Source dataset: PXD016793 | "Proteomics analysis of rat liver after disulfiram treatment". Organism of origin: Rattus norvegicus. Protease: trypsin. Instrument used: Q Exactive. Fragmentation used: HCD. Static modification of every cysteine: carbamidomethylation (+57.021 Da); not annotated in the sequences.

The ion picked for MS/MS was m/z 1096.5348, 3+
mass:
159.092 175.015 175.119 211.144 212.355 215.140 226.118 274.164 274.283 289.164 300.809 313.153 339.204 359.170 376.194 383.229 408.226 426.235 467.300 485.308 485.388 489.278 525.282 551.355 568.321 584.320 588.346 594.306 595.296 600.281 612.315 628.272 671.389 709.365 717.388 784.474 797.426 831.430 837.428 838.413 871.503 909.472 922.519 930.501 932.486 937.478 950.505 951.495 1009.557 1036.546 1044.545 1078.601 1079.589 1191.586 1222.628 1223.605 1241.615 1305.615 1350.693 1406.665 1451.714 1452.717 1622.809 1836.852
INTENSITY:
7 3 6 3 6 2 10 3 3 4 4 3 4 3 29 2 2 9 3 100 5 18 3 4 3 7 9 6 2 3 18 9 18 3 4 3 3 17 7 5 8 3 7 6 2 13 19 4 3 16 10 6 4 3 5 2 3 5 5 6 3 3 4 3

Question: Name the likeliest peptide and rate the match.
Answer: LN(deam)DHFPLVVWQTGSGTQTNM(ox)NVNEVISNR (90%)

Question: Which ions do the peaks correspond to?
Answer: 159.092: imm. W; 175.119: y1; 289.164: y2; 359.170: y3-NH3; 376.194: y3; 489.278: y4; 588.346: y5; 600.281: a5; 628.272: b5; 717.388: y6; 831.430: y7; 838.413: b7; 930.501: y8; 937.478: b8; 1036.546: b9; 1044.545: y9; 1191.586: y10; 1222.628: b10; 1305.615: y11; 1350.693: b11; 1406.665: y12; 1836.852: y17